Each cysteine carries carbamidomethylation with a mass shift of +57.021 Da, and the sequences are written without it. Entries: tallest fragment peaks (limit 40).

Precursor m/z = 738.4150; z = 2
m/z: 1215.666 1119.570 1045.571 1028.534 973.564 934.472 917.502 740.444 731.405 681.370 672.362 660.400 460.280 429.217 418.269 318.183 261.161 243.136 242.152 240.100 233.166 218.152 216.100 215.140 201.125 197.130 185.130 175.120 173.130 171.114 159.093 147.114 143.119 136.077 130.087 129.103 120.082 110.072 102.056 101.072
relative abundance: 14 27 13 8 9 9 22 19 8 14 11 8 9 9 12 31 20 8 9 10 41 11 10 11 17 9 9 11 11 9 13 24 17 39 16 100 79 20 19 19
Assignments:
101.072  imm Q
102.056  imm E
120.082  imm F
129.103  y1-H2O
130.087  y1-NH3
143.119  internal GL-CO
147.114  y1
171.114  internal GL
185.130  internal LA
201.125  y2-NH3
215.140  internal EI-CO
216.100  internal QS
218.152  y2
233.166  a2
242.152  internal LQ
243.136  internal EI
261.161  b2
318.183  b3
460.280  y4
917.502  y8
1028.534  y9-NH3
1215.666  y11
Rank 1: LFGLQSQEIELAK - 99%
Chemical formula: C67H110N16O21
Calculated mass: 1474.8031 Da
Intensity explained: 67%
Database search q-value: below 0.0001
From protein: Interferon-related developmental regulator N-terminal domain-containing protein (CAALFM_C106660WA, A0A1D8PDV1)
Observed mass: 1474.815 Da
Order taken from the database: L1-F2, L4-Q5, S6-I9, E10-L11

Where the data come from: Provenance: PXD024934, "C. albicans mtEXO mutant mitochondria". Taxon: Candida albicans. The sample: material: isolated mitochondria; extract: FASP trypsin digest. For digestion, trypsin was used. Which instrument and fragmentation? LTQ Orbitrap Elite and HCD.